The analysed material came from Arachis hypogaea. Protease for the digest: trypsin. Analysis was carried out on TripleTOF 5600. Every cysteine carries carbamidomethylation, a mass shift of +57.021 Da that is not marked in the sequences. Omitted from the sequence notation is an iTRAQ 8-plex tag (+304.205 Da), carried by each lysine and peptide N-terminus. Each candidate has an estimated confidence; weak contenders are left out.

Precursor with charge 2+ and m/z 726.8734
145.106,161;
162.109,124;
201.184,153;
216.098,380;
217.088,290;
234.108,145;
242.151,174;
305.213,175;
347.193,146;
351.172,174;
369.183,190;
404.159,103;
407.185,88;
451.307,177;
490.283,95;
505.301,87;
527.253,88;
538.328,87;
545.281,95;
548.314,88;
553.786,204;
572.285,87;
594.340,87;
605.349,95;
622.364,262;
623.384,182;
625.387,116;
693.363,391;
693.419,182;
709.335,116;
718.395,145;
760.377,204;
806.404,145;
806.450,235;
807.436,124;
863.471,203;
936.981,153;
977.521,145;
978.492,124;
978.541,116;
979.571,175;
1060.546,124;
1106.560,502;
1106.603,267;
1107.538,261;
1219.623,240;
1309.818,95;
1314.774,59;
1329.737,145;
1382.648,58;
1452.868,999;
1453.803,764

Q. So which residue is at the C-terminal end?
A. Serine (S)

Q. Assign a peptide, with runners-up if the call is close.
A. STEAIGNEIQS - 0.99

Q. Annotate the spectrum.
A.
- y2-H2O, 216.098
- y2, 234.108
- y3, 347.193
- a3, 594.340
- b4, 693.363
- y7, 760.377
- b5, 806.450
- b6, 863.471
- b7, 977.521
- b8, 1106.560
- b9, 1219.623

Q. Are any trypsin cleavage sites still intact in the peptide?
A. It has none.